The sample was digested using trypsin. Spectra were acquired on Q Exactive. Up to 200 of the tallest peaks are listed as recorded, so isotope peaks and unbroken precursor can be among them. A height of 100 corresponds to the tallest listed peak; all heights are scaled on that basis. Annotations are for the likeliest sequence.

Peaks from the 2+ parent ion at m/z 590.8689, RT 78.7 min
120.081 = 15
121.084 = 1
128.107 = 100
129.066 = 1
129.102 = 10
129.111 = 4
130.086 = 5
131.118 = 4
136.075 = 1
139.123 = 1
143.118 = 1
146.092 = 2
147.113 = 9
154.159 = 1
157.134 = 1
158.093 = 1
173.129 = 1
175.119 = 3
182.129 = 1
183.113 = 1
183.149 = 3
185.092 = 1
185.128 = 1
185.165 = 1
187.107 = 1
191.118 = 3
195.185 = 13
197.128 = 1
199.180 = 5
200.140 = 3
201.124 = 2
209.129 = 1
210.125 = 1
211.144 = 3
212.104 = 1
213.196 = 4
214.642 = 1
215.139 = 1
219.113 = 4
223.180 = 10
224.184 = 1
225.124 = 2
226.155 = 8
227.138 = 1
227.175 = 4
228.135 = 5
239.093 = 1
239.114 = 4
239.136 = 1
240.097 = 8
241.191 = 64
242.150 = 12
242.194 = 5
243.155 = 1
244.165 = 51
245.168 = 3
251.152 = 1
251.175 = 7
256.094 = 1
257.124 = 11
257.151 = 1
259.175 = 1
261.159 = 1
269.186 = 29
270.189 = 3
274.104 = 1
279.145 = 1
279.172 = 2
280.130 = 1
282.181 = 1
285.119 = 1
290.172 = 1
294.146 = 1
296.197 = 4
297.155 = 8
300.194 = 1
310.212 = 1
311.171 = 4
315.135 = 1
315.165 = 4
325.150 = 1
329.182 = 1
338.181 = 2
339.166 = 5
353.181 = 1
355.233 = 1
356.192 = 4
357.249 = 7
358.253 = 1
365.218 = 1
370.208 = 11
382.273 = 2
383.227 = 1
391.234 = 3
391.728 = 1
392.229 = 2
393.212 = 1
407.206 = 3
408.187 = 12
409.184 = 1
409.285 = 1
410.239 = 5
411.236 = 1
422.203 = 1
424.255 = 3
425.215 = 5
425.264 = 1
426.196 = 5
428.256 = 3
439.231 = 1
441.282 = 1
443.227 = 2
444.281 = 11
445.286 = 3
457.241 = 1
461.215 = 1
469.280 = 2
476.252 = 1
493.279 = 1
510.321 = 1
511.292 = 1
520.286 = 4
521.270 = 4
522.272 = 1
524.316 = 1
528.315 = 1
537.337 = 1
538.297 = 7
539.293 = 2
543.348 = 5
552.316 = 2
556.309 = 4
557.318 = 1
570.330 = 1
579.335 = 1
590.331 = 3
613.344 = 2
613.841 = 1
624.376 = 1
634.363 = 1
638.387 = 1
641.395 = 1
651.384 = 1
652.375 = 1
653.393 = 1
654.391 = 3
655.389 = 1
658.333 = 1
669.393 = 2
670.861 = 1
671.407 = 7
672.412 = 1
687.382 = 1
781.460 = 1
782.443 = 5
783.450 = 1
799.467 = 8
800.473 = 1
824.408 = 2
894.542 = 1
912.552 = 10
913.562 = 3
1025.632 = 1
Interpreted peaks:
- 147.113: y1
- 244.165: y2
- 357.249: y3
- 444.281: y4
- 543.348: y5
- 671.407: y6
- 799.467: y7
- 912.552: y8
- 1025.632: y9
- 269.186: b2
- 382.273: b3
- 638.387: b5
- 129.102: y1-H2O
- 130.086: y1-NH3
- 226.155: y2-H2O
- 227.138: y2-NH3
- 653.393: y6-H2O
- 781.460: y7-H2O
- 782.443: y7-NH3
- 391.234: y7-H2O 2+
- 894.542: y8-H2O
- 251.175: b2-H2O
- 128.107: a1
- 241.191: a2
- 173.129: internal SL-CO
- 183.113: internal SL-H2O
- 183.149: internal LP-CO
- 187.107: internal VS
- 199.180: internal LL-CO
- 200.140: internal QV-CO
- 201.124: internal SL
- 211.144: internal LP
- 227.175: internal LL
- 228.135: internal QV
- 242.150: internal LQ
- 257.124: internal QQ
- 282.181: internal VSL-H2O
- 297.155: internal QVS-H2O
- 300.194: internal VSL
- 315.165: internal QVS
- 355.233: internal LLQ
- 356.192: internal QQV
- 370.208: internal LQQ
- 443.227: internal QQVS
- 469.280: internal LQQV
- 129.111: a1 isotope
- 242.194: a2 isotope
- 243.155: internal LQ isotope
- 245.168: y2 isotope
- 270.189: b2 isotope
- 358.253: y3 isotope
- 445.286: y4 isotope
- 672.412: y6 isotope
- 783.450: y7-NH3 isotope
- 800.473: y7 isotope
- 913.562: y8 isotope
What it could be: {"(+42.01)-LLLQQVSLPK": "90%"}
PTMs: acetylation on the N-terminus
Chemical formula: C55H97N13O15
Theoretical neutral mass: 1179.7227 Da
Backbone bonds with an ion: 9 of 9
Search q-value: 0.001
Neutral mass: 1179.723 Da
Order not shown by the fragments: none